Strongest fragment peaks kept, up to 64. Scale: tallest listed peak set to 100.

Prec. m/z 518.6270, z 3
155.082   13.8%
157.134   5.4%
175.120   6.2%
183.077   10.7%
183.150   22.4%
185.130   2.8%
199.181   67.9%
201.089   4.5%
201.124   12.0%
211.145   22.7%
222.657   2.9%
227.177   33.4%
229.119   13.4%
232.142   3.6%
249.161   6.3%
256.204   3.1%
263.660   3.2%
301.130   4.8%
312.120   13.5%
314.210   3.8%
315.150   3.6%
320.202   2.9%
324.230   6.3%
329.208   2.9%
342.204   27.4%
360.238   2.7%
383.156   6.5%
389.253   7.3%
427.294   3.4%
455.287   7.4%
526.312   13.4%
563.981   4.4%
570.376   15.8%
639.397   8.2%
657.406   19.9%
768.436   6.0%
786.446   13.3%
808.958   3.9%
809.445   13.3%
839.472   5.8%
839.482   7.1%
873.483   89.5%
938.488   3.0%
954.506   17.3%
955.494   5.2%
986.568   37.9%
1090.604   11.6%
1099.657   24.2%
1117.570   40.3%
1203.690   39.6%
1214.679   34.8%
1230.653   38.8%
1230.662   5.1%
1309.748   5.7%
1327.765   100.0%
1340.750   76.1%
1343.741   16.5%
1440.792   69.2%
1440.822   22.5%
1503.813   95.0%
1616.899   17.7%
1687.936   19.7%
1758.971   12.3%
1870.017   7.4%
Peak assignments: 175.120: y1 +R | 389.253: y3 +LT | 526.312: y4 +H | 263.660: y4++ | 639.397: y5 +I | 320.202: y5++ | 768.436: y6 +E | 839.472: y7 +A | 954.506: y8 +D | 1117.570: y9 +Y | 1230.653: y10 +L | 1343.741: y11 +L | 1440.792: y12 +P | 211.145: b2 +IP | 324.230: b3 +L | 786.446: b7 | 183.150: a2
Leading candidate: IPLLYDAEIHLTR - very strong
Elemental formula: C72H116N18O20
Mass error: -1.4 ppm
Matched intensity: 24%
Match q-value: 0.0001
Source protein: Integrin alpha-2 (ITGA2, P17301)
Position in protein: 930-942
Species: Homo sapiens
Residues whose order the peaks leave open: L11-T12

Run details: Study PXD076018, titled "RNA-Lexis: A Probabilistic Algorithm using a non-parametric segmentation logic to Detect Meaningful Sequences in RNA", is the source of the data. The biological material was derived from Homo sapiens. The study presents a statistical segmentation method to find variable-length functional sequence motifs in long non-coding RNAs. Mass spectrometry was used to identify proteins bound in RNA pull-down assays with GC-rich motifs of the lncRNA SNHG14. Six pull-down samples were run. Protease used: trypsin. Instrument used: Orbitrap Exploris 480. Multiply charged fragments may be listed at their singly charged m/z, since the data were charge-deconvoluted.